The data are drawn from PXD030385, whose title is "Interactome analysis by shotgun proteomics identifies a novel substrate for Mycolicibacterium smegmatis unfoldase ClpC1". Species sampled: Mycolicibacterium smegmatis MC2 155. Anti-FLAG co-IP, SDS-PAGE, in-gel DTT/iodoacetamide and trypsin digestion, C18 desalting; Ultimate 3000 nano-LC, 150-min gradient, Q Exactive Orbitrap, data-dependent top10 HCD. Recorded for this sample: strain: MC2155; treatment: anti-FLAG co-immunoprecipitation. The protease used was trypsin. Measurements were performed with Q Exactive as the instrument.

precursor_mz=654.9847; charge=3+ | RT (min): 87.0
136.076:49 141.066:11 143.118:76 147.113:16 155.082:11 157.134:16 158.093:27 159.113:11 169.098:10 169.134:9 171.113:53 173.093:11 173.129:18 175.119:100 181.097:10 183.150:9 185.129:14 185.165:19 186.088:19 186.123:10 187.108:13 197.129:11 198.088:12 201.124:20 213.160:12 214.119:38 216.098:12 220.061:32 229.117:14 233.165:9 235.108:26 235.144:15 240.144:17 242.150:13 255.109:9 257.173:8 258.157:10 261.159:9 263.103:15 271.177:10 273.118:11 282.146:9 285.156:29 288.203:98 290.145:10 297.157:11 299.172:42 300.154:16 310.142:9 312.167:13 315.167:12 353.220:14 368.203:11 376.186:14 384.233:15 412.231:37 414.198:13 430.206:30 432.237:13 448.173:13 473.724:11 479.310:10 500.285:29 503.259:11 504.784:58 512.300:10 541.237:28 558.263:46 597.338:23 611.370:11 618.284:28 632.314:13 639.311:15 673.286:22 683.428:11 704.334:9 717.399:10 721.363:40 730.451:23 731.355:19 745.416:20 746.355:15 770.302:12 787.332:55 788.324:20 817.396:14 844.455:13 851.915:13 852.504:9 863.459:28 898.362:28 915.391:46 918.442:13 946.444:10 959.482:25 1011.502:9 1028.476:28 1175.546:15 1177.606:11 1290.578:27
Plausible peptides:
* LADHAHTAEVTAQADAWR (prob. 90%)
Modified residues: none
Explained intensity: 12%
Bonds covered: 8 of 17
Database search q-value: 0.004
Observed mass: 1961.932 Da
Annotated peaks:
175.119 y1
158.093 y1-NH3
157.134 a2
300.154 b3
746.355 b7
185.129 b2
817.396 b8
918.442 y8
432.237 y3
473.724 b9++
946.444 b9
282.146 b3-H2O